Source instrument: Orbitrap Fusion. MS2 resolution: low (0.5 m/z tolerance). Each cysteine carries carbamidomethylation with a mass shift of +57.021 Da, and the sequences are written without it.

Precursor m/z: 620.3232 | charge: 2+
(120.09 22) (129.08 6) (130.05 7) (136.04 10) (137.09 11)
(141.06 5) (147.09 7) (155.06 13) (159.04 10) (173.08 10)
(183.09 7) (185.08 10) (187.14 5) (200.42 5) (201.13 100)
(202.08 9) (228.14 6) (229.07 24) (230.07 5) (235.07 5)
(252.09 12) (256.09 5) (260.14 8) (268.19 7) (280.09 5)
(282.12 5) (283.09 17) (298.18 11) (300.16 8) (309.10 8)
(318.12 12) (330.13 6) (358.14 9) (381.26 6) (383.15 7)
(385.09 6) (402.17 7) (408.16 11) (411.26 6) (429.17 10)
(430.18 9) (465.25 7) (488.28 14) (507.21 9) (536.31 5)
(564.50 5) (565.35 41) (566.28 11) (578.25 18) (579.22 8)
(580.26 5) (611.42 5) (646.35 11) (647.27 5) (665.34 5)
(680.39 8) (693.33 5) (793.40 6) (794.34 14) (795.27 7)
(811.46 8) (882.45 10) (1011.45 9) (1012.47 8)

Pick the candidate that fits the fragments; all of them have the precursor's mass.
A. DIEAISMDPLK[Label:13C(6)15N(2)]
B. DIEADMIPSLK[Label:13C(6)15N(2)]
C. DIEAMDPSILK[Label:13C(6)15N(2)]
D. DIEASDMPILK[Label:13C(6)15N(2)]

The answer is C, DIEAMDPSILK[Label:13C(6)15N(2)]. b and y ions matched in the spectrum: 9 for A, 10 for B, 12 for C and 9 for D.

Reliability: 0.99
Matched peaks:
mz,ion
137.09,y1-H2O
155.06,y1
201.13,a2
229.07,b2
268.19,y2
283.09,y5 2+
330.13,a3
358.14,b3
381.26,y3
411.26,b4-H2O
429.17,b4
565.35,y5
566.28,y5 13C
611.42,precursor-H2O 2+
680.39,y6
793.40,y7-H2O
794.34,y7-NH3
795.27,y7-NH3 13C
811.46,y7
882.45,y8
1011.45,y9